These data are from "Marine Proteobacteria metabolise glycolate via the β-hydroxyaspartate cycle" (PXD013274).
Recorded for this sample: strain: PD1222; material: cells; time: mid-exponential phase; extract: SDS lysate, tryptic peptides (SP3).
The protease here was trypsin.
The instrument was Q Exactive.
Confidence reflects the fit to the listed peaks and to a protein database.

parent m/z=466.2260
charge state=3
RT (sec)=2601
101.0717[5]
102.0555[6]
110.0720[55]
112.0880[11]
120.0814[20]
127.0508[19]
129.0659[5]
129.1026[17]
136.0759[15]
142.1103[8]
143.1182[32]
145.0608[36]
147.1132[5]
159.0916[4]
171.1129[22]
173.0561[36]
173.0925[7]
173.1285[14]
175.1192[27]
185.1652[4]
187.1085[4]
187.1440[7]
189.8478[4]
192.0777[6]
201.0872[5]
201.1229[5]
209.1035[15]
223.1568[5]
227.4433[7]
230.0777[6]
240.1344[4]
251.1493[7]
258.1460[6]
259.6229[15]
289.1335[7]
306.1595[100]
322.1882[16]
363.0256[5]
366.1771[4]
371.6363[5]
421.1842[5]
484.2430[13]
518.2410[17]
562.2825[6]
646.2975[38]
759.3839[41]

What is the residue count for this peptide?
14 amino acid residues.

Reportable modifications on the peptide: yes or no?
The answer is no.

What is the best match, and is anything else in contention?
DGGSIAHLGAPDMR 0.99

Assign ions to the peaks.
ion	m/z
y2	306.1595
immonium H	110.0720
y7	759.3839
y6	646.2975
a2	145.0608
b2	173.0561
int LG-CO	143.1182
y1	175.1192
int LG	171.1129
y4	518.2410
int IAH	322.1882
y4++	259.6229
int AH	209.1035
int SI-CO	173.1285
y9++	484.2430
immonium R-NH3	112.0880
int HL	251.1493
y2-NH3	289.1335
b3	230.0777
int GSI	258.1460
int GA-CO	101.0717
int HL-CO	223.1568
y3	421.1842
int GA	129.0659
int SI	201.1229
int GSI-H2O	240.1344

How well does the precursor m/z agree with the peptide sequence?
The expected m/z is 466.2261, making the error -0.2 ppm.